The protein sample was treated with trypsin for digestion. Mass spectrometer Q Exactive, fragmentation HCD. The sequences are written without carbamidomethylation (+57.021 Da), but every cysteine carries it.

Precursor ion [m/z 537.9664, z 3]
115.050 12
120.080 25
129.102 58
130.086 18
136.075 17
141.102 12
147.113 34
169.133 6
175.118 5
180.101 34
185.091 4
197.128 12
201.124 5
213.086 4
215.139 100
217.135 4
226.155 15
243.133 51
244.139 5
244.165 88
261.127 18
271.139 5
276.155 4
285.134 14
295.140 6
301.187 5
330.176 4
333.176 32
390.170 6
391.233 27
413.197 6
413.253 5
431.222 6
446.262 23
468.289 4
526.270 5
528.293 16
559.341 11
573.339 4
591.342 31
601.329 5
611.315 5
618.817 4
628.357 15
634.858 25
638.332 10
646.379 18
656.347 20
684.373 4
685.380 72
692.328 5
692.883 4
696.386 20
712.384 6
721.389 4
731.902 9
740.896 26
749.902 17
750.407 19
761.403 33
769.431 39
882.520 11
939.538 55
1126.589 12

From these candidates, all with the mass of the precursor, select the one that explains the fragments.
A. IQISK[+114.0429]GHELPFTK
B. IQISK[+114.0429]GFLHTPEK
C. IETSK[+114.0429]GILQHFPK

IETSK[+114.0429]GILQHFPK, candidate C. Ion types: b and y; matched: 2 for A, 4 for B and 13 for C.

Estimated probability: 0.99
Peaks accounted for: 215.139 -> a2, 244.165 -> y2, 685.380 -> y11^2, 129.102 -> y1-H2O, 939.538 -> y8, 243.133 -> b2, 769.431 -> y6, 147.113 -> y1, 591.342 -> y9^2, 391.233 -> y3, 740.896 -> y12-H2O^2, 634.858 -> y10^2, 120.080 -> immonium F, 656.347 -> y5, 750.407 -> y12^2 13C, 130.086 -> y1-NH3, 749.902 -> y12^2, 528.293 -> y4, 226.155 -> y2-H2O, 285.134 -> HF internal, 882.520 -> y7, 413.197 -> b4-H2O, 431.222 -> TSK[+114.0429] internal, 413.253 -> K[+114.0429]GI internal, 330.176 -> SK[+114.0429] internal